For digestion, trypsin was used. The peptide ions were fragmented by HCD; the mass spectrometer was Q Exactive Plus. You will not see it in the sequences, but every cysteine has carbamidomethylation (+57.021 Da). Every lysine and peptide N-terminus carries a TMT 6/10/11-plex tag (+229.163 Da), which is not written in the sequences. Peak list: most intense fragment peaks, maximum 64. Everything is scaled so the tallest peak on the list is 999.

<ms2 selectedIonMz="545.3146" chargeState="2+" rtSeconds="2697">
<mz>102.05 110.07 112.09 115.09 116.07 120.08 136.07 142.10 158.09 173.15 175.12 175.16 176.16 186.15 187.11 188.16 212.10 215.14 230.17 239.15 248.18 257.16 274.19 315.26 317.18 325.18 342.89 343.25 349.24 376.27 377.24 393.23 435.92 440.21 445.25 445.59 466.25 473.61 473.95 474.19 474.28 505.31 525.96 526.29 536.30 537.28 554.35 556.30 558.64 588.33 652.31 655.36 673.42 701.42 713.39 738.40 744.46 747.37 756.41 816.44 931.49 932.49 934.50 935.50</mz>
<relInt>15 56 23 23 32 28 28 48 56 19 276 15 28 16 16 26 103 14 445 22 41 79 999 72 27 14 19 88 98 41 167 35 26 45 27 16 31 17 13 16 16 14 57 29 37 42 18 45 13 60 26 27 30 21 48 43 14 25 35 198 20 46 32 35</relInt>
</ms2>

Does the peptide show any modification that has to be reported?
No modification to report.

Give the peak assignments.
mz,ion
175.12,y1 +R
274.19,y2 +V
713.39,y6
377.24,b1 +F
588.33,b3 +PN
701.42,b4 +I
816.44,b5 +D
158.09,y1-NH3
257.16,y2-NH3
349.24,a1
673.42,a4
536.30,prec-H2O++
212.10,PN internal
325.18,PNI internal
440.21,PNID internal
112.09,imm. R-NH3
120.08,imm. F
230.17,cleaved tag

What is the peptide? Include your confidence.
FPNIDVR
Reliability: 95%
Other contenders: n/a

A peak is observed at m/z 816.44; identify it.
At m/z 816.44: b5, corresponding to the first 5 residues (FPNID), charge 1+.

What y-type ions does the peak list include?
y1, y2 and y6.